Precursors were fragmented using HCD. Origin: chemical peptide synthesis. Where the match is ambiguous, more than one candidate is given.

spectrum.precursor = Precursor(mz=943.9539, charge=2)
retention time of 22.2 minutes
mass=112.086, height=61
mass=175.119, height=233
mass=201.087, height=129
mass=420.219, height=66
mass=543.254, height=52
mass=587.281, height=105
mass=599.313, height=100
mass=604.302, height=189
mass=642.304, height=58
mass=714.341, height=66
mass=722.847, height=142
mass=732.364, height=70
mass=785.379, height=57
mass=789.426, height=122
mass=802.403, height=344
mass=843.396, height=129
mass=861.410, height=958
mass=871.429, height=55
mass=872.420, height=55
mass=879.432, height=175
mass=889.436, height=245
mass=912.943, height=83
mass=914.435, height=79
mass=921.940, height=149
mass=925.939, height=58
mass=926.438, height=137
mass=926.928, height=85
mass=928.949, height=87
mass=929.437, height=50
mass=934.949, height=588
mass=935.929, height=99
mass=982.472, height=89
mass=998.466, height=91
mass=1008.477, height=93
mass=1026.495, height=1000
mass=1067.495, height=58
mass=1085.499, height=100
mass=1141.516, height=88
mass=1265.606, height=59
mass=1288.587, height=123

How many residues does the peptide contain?
Its length is 17 residues.

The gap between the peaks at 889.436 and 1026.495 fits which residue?
The spacing comes out at 137.059. That corresponds to histidine (H), residue mass 137.059.

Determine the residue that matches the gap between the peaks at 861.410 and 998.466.
Observed difference: 137.056. Matching residue: histidine (H). Residue mass: 137.059.

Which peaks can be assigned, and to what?
| m/z | ion |
|---|---|
| 175.12 | y1 +R |
| 420.22 | y4 +ASS |
| 604.30 | y6 +PS |
| 802.40 | y8 +PT |
| 889.44 | y9 +S |
| 1026.50 | y10 +H |
| 1141.52 | y11 +D |
| 1288.59 | y12 +F |
| 722.85 | y13(2+) +R |
| 879.43 | y16(2+) +ALE |
| 201.09 | b2 +EA |
| 599.31 | b5 +LER |
| 861.41 | b7 +FD |
| 998.47 | b8 +H |
| 1085.50 | b9 +S |
| 543.25 | b9(2+) |
| 642.30 | b11(2+) +PT |
| 587.28 | y6-NH3 |
| 785.38 | y8-NH3 |
| 871.43 | y9-H2O |
| 1008.48 | y10-H2O |
| 714.34 | y13-NH3(2+) |
| 843.40 | b7-H2O |
| 1067.50 | b9-H2O |
| 934.95 | precursor-H2O(2+) |
| 112.09 | immonium R-NH3 |

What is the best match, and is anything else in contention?
1) EALERFDHSPTPSASSR (99%)

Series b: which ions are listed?
b2, b5, b7, b8, b9 and b11.

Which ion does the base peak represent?
The signal at m/z 1026.495 is annotated y10: the last 10 residues (HSPTPSASSR), charge 1+.

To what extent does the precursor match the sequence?
Calculated m/z 943.9532 implies an error of +0.7 ppm.

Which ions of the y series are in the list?
y1, y4, y6, y8, y9, y10, y11, y12, y13 and y16.